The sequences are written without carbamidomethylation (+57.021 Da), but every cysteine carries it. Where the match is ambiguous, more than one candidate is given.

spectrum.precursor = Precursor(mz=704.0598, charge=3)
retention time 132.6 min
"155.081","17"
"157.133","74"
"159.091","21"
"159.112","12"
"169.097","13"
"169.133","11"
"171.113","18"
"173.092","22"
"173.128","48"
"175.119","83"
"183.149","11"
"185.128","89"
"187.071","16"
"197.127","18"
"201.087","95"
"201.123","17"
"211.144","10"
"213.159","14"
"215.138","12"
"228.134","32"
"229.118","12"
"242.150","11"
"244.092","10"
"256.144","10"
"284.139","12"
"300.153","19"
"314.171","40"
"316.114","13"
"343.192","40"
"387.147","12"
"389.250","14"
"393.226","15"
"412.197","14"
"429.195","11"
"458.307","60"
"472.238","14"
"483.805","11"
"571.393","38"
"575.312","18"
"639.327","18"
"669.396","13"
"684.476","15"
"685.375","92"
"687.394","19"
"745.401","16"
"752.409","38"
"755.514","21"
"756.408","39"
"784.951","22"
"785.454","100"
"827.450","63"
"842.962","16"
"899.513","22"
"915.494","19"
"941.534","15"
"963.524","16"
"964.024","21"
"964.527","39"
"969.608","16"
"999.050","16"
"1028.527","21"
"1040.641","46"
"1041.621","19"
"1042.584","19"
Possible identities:
1. LAELDAEAEKADVAILGLIR | 0.50
2. LAELDAEAEKADVALLGLIR | 0.50
Fragment assignments (best match):
a2: 157.133
y1: 175.119
b2: 185.128
int(LDA): 300.153
b3: 314.171
int(DAE): 316.114
int(DAEA): 387.147
int(AELD): 429.195
y4: 458.307
y5: 571.393
y6: 684.476
y7: 755.514
y15++: 784.951
y18++: 963.524
y18++ M+1: 964.024
y18++ M+2: 964.527
y9: 969.608
y19++: 999.050
y10: 1040.641

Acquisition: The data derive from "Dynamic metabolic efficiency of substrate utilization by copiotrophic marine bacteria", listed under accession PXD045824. Species in the dataset: Alteromonas macleodii and Ruegeria pomeroyi DSS-3. Sample details: strain: DSS-3; material: cells; medium: acetate. Protease for the digest: trypsin. Data were collected on Orbitrap Fusion.